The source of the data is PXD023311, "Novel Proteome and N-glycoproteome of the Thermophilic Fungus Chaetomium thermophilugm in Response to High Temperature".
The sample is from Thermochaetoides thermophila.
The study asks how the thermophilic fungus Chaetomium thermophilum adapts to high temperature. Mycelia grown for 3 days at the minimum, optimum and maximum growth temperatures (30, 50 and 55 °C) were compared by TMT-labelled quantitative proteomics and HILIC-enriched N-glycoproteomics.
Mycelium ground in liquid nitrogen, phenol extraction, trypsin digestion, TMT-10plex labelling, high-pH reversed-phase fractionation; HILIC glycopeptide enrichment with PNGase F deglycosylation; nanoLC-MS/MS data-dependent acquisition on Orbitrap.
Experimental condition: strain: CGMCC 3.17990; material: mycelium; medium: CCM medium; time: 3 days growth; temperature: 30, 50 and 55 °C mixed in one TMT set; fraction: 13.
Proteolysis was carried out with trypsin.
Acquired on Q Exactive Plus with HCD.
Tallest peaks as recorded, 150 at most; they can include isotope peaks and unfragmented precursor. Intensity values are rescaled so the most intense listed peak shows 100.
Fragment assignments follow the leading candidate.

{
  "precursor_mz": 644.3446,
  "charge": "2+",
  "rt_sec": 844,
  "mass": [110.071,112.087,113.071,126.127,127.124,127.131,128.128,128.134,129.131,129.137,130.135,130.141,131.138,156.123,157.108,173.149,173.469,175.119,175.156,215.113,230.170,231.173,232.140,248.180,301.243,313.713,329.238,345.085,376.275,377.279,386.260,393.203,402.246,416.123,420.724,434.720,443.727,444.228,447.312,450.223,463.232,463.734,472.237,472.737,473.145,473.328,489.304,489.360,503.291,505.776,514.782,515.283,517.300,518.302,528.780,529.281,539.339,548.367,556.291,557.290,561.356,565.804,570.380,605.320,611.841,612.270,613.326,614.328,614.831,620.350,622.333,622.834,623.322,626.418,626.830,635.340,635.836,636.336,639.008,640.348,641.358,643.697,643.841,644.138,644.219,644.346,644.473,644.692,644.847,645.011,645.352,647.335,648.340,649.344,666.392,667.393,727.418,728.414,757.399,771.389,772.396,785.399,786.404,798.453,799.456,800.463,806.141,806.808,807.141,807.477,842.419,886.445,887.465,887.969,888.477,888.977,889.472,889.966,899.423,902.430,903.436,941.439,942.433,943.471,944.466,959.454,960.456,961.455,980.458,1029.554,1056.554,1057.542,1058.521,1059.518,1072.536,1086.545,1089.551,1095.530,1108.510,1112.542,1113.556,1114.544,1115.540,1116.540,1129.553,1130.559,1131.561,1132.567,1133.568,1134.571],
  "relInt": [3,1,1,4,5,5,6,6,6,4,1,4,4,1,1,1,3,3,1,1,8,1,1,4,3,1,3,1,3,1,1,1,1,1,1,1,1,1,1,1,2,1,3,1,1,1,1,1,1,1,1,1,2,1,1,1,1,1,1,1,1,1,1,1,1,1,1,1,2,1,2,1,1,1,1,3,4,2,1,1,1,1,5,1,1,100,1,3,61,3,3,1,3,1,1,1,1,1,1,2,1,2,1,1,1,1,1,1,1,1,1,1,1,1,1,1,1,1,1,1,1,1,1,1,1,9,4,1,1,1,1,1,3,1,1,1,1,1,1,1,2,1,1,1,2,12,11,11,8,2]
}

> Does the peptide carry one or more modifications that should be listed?
Yes, it is modified: a TMT 6/10/11-plex tag on the N-terminus.

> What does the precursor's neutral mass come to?
1286.675 Da, calculated as (m/z − 1.00728) × 2.

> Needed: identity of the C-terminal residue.
Arginine (R).

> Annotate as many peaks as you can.
175.119 y1 +R | 232.140 y2 +G | 402.246 y4 +GI | 503.291 y5 +T | 640.348 y6 +H | 771.389 y7 +M | 902.430 y8 +M | 959.454 y9 +G | 329.238 b1 +[TMT6plex]-V | 386.260 b2 +G | 517.300 b3 +M | 648.340 b4 +M | 785.399 b5 +H | 393.203 b5²⁺ | 886.445 b6 +T | 443.727 b6²⁺ | 943.471 b7 +G | 472.237 b7²⁺ | 1056.554 b8 +I | 528.780 b8²⁺ | 557.290 b9²⁺ +G | 157.108 y1-H2O | 215.113 y2-NH3 | 623.322 y6-NH3 | 941.439 y9-H2O | 942.433 y9-NH3 | 434.720 b6-H2O²⁺ | 463.232 b7-H2O²⁺ | 301.243 a1 | 489.304 a3 | 757.399 a5 | 635.340 prec-H2O²⁺ | 635.836 prec-NH3²⁺ | 644.346 prec²⁺ | 110.071 imm(H) | 112.087 imm(R-NH3) | 230.170 whole tag | 126.127 reporter | 127.124 reporter | 127.131 reporter | 128.128 reporter | 128.134 reporter | 129.131 reporter | 129.137 reporter | 130.135 reporter | 130.141 reporter | 131.138 reporter | 231.173 whole tag 13C | 444.228 b6²⁺ 13C | 463.734 b7-H2O²⁺ 13C | 472.737 b7²⁺ 13C | 518.302 b3 13C | 529.281 b8²⁺ 13C | 636.336 prec-NH3²⁺ 13C | 644.847 prec²⁺ 13C | 645.352 prec²⁺ 13C2 | 649.344 b4 13C | 772.396 y7 13C | 786.404 b5 13C | 903.436 y8 13C | 944.466 b7 13C | 960.456 y9 13C | 961.455 y9 13C2

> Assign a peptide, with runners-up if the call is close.
#1 [TMT6plex]-VGMMHTGIGR (secure)